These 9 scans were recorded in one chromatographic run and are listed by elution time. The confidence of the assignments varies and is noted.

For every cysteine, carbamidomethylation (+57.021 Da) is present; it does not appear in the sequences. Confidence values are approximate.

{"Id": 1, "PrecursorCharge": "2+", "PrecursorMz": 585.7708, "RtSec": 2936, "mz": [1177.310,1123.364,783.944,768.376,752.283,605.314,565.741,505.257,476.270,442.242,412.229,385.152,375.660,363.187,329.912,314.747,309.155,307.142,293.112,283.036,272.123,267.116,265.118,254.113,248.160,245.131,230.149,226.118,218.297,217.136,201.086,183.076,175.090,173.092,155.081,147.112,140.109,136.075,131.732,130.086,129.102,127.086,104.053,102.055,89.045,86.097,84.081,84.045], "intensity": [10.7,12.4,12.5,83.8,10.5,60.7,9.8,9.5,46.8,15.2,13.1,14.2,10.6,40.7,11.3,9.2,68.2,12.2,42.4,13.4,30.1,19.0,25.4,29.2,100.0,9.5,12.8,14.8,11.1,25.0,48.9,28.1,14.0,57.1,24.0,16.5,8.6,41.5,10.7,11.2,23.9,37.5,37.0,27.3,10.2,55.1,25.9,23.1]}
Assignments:
147.11	y1
248.16	y2
363.19	y3
476.27	y4
605.31	y5
768.38	y6
201.09	b2
272.12	b3
129.10	y1-18
130.09	y1-17
230.15	y2-18
183.08	b2-18
254.11	b3-18
385.15	b4-18
102.06	a1
173.09	a2
265.12	internal YE-28
293.11	internal YE
84.05	imm(E-18)
84.08	imm(K-17)
86.10	imm(L/I)
104.05	imm(M)
136.08	imm(Y)
What it could be:
1) EAAMYEIDTK (confidence 99%)
Calculated monoisotopic mass: 1169.5274 Da; Precursor mass error: -0.3 ppm; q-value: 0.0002; Precursor neutral mass: 1169.527 Da

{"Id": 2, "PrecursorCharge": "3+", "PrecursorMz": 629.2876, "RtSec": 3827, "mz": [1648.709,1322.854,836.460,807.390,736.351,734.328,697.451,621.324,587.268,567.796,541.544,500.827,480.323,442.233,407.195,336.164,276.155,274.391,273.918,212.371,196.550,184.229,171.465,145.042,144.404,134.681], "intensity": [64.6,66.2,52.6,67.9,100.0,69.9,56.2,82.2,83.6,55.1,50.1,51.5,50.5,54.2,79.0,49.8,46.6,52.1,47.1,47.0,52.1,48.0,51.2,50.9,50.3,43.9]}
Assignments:
276.16	y2
407.20	y3
621.32	y5
736.35	y6
807.39	y7
587.27	b5
734.33	b6
What it could be:
1) DKVDEFSGSNADTLMEK (confidence 90%)
Calculated monoisotopic mass: 1884.8411 Da; Precursor mass error: -0.1 ppm; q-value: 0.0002; Organism: Sparus aurata; Precursor neutral mass: 1884.841 Da

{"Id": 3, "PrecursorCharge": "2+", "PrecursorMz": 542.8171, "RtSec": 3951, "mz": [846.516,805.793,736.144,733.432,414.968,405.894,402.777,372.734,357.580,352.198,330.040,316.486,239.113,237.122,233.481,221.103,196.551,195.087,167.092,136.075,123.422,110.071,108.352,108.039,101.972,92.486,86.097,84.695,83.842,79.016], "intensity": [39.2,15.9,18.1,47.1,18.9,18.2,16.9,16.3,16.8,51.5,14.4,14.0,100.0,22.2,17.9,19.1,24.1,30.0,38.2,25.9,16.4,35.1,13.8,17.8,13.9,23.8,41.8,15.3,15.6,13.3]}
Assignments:
733.43	y6
846.52	y7
239.11	b2
352.20	b3
221.10	b2-18
86.10	imm(L/I)
110.07	imm(H)
What it could be:
1) THLLLFANR (confidence 90%)
Calculated monoisotopic mass: 1083.6189 Da; Precursor mass error: +0.7 ppm; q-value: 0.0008; Organism: Sparus aurata; Precursor neutral mass: 1083.620 Da

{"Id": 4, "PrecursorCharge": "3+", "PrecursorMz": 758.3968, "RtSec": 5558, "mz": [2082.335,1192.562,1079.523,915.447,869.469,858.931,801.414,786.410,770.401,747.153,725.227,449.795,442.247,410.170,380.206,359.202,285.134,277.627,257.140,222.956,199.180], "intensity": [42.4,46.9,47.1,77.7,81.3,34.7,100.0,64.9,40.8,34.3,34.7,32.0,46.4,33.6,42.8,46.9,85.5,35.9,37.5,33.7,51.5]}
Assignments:
359.20	y3
786.41	y7
915.45	y8
1192.56	y10
770.40	b7
869.47	b8
801.41	b14(2+)
What it could be:
1) KPTLSDQVIVNYENAELSPR (confidence 90%)
Calculated monoisotopic mass: 2272.1699 Da; Precursor mass error: -0.6 ppm; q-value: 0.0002; Organism: Sparus aurata; Precursor neutral mass: 2272.169 Da

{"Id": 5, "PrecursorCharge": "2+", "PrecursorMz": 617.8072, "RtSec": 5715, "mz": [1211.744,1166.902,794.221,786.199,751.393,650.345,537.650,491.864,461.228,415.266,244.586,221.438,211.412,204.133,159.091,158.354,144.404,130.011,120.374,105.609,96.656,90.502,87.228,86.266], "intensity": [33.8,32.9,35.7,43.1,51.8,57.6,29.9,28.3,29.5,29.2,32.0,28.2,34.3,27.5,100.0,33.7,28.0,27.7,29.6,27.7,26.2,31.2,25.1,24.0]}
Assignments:
650.35	y6
751.39	y7
159.09	imm(W)
What it could be:
1) (-17.03)-QSVWTSTISSR (confidence 60%)
2) anything else (confidence 40%)
Precursor neutral mass: 1233.600 Da

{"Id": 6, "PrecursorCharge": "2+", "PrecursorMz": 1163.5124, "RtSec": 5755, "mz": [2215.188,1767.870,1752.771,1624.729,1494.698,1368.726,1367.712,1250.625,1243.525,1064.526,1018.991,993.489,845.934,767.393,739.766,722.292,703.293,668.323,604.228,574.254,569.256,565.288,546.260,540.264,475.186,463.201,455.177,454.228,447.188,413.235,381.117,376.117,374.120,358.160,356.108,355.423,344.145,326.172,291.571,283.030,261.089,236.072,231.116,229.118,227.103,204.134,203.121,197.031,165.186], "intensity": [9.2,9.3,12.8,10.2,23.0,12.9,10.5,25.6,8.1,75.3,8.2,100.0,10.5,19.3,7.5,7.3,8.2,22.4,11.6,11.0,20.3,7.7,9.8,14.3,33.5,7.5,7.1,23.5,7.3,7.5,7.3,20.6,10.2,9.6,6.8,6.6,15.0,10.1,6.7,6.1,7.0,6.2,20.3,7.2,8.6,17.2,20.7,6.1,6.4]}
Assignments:
204.13	y2
454.23	y4
569.26	y5
668.32	y6
767.39	y7
993.49	y9
1064.53	y10
1250.63	y12
1494.70	y14
1752.77	y16
231.12	b2
475.19	b4
574.25	b5
703.29	b6
203.12	a2
447.19	a4
546.26	a5
227.10	internal PE
229.12	internal VE
261.09	internal ME
326.17	internal PEV
344.15	internal EDV
356.11	internal EED-18
358.16	internal VEE
374.12	internal EED
376.12	internal MED
540.26	internal PEVVD
What it could be:
1) VMEDVEEDESVAPEVVDSYGK (confidence 99%)
Calculated monoisotopic mass: 2325.0206 Da; Precursor mass error: -4.5 ppm; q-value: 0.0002; Organism: Sparus aurata; Precursor neutral mass: 2325.010 Da

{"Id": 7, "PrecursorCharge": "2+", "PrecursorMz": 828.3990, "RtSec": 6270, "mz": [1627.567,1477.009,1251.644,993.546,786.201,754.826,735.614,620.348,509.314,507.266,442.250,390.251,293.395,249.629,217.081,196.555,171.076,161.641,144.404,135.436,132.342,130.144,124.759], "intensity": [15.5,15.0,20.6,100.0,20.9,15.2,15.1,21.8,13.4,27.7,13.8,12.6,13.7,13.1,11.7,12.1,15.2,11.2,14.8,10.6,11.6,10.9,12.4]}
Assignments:
507.27	y4
620.35	y5
993.55	y8
1251.64	y10
171.08	b2-18
217.08	internal SE
What it could be:
1) STSEEEPYLIFANR (confidence 90%)
Calculated monoisotopic mass: 1654.7839 Da; Precursor mass error: -0.3 ppm; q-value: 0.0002; Organism: Sparus aurata; Precursor neutral mass: 1654.783 Da

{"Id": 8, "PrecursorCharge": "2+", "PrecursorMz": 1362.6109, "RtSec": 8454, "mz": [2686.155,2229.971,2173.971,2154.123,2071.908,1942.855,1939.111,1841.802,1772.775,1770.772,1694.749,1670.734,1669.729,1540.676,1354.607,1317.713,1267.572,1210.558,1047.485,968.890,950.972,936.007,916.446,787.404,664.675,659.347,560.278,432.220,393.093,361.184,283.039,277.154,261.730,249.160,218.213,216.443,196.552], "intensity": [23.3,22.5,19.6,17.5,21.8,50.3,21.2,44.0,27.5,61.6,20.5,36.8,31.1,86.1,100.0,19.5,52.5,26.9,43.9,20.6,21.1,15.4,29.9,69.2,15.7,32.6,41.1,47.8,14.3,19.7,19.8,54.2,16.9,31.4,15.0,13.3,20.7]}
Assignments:
361.18	y3
432.22	y4
560.28	y5
659.35	y6
787.40	y8
916.45	y9
1047.49	y10
1210.56	y11
1267.57	y12
1354.61	y13
1540.68	y14
1669.73	y15
1770.77	y16
1841.80	y17
1942.86	y18
2071.91	y19
2229.97	y21
277.15	b2
249.16	a2
1670.73	y15 13C
What it could be:
1) LYFAGTETATEWSGYMEGAVQAGER (confidence 99%)
Calculated monoisotopic mass: 2723.2173 Da; Precursor mass error: -3.7 ppm; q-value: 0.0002; Organism: Sparus aurata; Precursor neutral mass: 2723.207 Da

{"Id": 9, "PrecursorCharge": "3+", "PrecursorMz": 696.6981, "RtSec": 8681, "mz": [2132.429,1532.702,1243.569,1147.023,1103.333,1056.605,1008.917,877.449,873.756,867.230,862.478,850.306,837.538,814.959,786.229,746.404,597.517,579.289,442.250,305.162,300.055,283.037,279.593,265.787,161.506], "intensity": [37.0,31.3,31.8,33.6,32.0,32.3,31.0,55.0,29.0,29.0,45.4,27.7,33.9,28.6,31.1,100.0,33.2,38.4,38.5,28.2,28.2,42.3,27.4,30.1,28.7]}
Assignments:
746.40	y6
877.45	y7
579.29	b6
862.48	b9
What it could be:
1) AGVDHVVLAVSYMSELLER (confidence 60%)
2) anything else (confidence 40%)
Precursor neutral mass: 2087.072 Da

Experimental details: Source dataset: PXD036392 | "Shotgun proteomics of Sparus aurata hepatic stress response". This one is from Sparus aurata. Proteins were digested with trypsin. Spectra were acquired on Q Exactive.